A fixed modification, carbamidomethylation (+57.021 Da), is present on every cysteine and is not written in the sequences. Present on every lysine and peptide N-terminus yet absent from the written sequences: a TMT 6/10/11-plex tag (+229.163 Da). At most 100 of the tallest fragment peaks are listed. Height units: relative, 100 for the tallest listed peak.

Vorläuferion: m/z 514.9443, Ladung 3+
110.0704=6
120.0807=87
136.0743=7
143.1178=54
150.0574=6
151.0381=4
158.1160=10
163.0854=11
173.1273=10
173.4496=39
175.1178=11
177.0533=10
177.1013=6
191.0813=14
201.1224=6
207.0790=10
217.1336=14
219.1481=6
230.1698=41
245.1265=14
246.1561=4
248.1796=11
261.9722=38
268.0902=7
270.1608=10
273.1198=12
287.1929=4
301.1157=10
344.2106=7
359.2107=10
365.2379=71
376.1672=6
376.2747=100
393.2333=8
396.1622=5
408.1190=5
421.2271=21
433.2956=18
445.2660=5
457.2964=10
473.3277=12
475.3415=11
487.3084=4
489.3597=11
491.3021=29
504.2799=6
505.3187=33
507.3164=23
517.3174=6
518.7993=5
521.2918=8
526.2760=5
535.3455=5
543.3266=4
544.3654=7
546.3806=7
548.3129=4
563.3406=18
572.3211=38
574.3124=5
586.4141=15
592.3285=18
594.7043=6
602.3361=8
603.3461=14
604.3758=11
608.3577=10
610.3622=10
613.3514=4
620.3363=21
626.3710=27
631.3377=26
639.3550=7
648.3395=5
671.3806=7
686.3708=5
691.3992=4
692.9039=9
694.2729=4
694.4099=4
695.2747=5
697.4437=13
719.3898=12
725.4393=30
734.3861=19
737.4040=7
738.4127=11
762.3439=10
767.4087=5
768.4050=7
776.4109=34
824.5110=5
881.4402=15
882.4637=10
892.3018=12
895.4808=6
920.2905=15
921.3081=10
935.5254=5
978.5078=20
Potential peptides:
- NIDFGFEDK (99%)
Modifications: only the fixed ones; Formula: C65[13C]8H109N13[15N]2O21; Theoretical neutral mass: 1541.8132 Da; Precursor error: -1.3 ppm; Intensity explained: 28%; Cleavages seen: 8 of 8; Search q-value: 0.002; Observed mass: 1541.811 Da; Residues whose order the peaks leave open: none
Marked peaks: immonium F (120.0807), whole tag (230.1698), y2^2 (246.1561), b1 (344.2106), y1 (376.2747), b2 (457.2964), y2 (491.3021), b3 (572.3211), y3-H2O (602.3361), y3 (620.3363), a4 (691.3992), b4 (719.3898), y4 (767.4087), b5 (776.4109)

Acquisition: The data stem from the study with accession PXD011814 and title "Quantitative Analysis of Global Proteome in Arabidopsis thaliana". Sampled organism(s): Arabidopsis thaliana. The sample: material: seedling. The protease here was trypsin. Mass spectrometer: Q Exactive. Fragmentation method: HCD.